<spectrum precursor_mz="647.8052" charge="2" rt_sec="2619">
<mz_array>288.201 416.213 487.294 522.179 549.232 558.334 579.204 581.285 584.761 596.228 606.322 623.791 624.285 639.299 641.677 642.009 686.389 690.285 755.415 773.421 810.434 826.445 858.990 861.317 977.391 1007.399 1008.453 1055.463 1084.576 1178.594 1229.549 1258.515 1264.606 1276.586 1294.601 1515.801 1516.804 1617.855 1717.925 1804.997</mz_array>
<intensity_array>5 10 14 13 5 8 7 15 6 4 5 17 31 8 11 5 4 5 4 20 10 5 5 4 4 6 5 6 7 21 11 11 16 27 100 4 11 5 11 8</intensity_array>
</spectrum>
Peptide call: M[Oxidation]SEASGNLNSLR
Certainty: 0.90
Modified residues: oxidation on M1
Elemental formula: C50H87N17O21S
Theoretical neutral mass: 1293.5983 Da
Precursor error: -1.9 ppm
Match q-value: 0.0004
Source protein: Retrotransposon Gag-like protein 5 (RTL5, Q5HYW3)
Location: 1-12
Protein's organism: Homo sapiens
Order taken from the database: M1-S5, N7-S10, L11-R12
Identified fragments: [(288.201, "y2"), (522.179, "b5"), (579.204, "b6"), (755.415, "y7-H2O"), (773.421, "y7"), (1007.399, "b10"), (1294.601, "precursor")]

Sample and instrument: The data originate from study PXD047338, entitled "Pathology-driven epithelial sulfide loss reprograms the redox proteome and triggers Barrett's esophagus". The biological material was derived from Homo sapiens. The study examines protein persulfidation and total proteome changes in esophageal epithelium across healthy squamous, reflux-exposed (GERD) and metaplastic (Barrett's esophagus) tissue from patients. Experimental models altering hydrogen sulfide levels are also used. Sample details: material: esophageal biopsy. Proteins were digested with trypsin. Instrument of acquisition: timsTOF Pro 2.